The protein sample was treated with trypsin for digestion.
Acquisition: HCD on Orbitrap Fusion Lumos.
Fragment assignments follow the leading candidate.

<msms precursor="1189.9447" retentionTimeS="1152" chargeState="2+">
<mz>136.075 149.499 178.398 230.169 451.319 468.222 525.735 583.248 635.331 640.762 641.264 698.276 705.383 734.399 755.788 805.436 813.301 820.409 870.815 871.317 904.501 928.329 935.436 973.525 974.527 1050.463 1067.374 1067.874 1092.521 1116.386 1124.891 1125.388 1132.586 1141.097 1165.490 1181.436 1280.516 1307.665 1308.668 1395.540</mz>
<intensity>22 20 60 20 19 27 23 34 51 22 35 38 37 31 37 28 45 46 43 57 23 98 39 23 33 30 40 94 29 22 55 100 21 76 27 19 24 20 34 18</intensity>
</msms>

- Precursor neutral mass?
  The expression (m/z − 1.00728) × 2 evaluates to 2377.875 Da.

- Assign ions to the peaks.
  - imm(Y), 136.08
- b8^2+, 640.76
- b9^2+, 698.28
- b3, 705.38
- b10^2+, 755.79
- b11^2+, 813.30
- b4, 820.41
- b12^2+, 870.82
- b12^2+ isotope, 871.32
- b13^2+, 928.33
- b5, 935.44
- b6, 1050.46
- b15^2+, 1067.37
- b15^2+ isotope, 1067.87
- b7, 1165.49
- parent-NH3^2+, 1181.44
- b8, 1280.52
- b9, 1395.54

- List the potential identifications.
  [TMTpro]-REDDDDDDDDDDDYDNL (confident, 99%)

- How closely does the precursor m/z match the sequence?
  -0.1 ppm, based on a calculated m/z of 1189.9448.

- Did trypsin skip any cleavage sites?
  1: after R1.

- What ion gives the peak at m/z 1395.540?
  The peak at m/z 1395.540 comes from b9, that is, the first 9 residues (REDDDDDDD), charge 1+.

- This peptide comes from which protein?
  Transcription initiation factor TFIID subunit 9 (TAF9, Q16594), residues 248 to 264.